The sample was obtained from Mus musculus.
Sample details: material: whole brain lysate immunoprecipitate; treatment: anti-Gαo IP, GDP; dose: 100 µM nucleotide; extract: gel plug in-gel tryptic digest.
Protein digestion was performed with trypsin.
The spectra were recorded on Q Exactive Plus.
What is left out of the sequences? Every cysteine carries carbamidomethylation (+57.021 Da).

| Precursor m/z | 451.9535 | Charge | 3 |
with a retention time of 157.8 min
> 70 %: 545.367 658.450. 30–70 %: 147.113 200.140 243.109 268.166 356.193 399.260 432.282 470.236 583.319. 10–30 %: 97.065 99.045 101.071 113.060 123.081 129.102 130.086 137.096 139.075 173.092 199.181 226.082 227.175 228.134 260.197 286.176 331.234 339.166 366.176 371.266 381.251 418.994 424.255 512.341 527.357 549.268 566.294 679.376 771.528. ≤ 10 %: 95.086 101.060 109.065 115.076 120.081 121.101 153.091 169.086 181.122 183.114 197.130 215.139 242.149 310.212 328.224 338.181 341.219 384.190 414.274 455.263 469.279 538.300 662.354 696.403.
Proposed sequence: NLQNLLILTAIK - 99%
PTMs: none | Elemental formula: C62H112N16O17 | Monoisotopic mass: 1352.8391 Da | Precursor mass error: -0.3 ppm | Explained intensity: 77% | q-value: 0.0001 | Observed mass: 1352.839 Da | Order taken from the database: N1-L2
Ion assignments: y6 (658.450) | y5 (545.367) | b5 (583.319) | y4 (432.282) | b4 (470.236) | y1 (147.113) | int LTA-H2O (268.166) | a2 (200.140) | b3 (356.193) | int ILTA (399.260) | int QN (243.109) | b5-NH3 (566.294) | y2 (260.197) | y3 (331.234) | b2 (228.134) | int LTA (286.176) | y7 (771.528) | y1-H2O (129.102) | y1-NH3 (130.086) | int LL-CO (199.181) | int LL (227.175) | b6-NH3 (679.376) | imm(Q) (101.071) | b3-NH3 (339.166) | y5-H2O (527.357) | int TA (173.092) | int ILT-H2O (310.212) | int NLL (341.219) | int LT-H2O (197.130) | b6 (696.403) | int LQNL (469.279) | int LT (215.139) | b3-H2O (338.181) | int ILT (328.224) | int LQ (242.149) | y4-H2O (414.274)